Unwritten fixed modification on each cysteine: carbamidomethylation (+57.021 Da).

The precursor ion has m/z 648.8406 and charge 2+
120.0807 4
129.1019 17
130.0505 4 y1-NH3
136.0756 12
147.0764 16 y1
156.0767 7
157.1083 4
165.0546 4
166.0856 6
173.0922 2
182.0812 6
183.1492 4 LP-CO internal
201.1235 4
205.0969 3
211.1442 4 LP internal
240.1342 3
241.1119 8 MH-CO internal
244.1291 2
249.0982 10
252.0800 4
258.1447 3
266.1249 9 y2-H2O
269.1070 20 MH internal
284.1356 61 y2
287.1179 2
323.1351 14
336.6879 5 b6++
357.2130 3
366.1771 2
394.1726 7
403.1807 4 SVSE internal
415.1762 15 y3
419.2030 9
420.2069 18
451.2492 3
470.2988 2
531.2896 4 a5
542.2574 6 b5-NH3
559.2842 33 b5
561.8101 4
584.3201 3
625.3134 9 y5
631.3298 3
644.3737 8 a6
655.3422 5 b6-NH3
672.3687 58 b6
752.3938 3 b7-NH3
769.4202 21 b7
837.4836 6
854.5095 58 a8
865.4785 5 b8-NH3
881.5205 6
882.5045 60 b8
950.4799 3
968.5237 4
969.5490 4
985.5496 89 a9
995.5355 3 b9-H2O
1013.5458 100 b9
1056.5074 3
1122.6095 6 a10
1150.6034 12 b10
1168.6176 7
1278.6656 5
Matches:
#1 RSVSELPIMHQ, probability 99%
Modified residues: none
Molecular formula: C55H93N17O17S
Calculated monoisotopic mass: 1295.6656 Da
Precursor mass error: +0.8 ppm
Bond coverage: 6 of 10
Neutral mass: 1295.667 Da
Cleavage: one end was not made by the enzyme

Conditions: Species of origin: Caenorhabditis elegans. Meiotic nuclei isolated from young adults; anti-HA immunoprecipitation of SYP-4::HA, SDS-PAGE, in-gel trypsin or chymotrypsin digestion; nanoLC C18 (HSS T3) coupled to Orbitrap Fusion Lumos, positive mode, data-dependent MS/MS; Mascot search with phospho (STY). Sample conditions: strain: syp-4::ha(ie29); gfp::cosa-1(meIs8); genotype: HA-tagged SYP-4, GFP-tagged COSA-1; material: meiotic nuclei from germline; time: young adult (48 hours after L1); medium: peptone-enriched nematode growth medium with E. coli OP50; treatment: bait: anti-HA antibody (SYP-4::HA); extract: anti-HA immunoprecipitation, in-gel digestion. The protease here was chymotrypsin.